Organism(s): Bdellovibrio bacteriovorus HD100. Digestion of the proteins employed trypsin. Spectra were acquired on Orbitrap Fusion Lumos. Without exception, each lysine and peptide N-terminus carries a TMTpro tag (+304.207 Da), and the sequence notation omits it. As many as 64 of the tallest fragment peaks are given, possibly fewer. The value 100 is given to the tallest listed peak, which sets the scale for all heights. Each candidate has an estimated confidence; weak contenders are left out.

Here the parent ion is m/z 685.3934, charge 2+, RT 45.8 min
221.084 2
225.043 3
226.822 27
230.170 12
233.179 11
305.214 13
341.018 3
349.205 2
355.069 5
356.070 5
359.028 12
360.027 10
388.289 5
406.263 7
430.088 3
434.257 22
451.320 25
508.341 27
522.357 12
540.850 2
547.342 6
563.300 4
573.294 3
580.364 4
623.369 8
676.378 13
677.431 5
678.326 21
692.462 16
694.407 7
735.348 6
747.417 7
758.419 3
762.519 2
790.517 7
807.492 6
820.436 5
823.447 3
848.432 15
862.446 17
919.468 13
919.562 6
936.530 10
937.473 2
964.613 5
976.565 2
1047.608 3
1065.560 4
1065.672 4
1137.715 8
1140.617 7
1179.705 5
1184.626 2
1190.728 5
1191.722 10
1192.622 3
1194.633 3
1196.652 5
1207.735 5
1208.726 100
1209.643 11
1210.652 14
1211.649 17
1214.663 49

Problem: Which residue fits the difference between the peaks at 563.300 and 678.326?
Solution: Gap: 115.026 | Match: aspartate (D) | Residue mass: 115.027

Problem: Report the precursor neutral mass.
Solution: From (m/z − 1.00728) × 2 we get 1368.772 Da.

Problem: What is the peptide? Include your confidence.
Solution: EEDGLAK, probability 0.99

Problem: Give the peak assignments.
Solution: y1 451.320; y2 522.357; y4 692.462; y5 807.492; y6 936.530; b1 434.257; b2 563.300; b3 678.326; b4 735.348; b5 848.432; b6 919.468; a1 406.263; a5 820.436; whole tag 305.214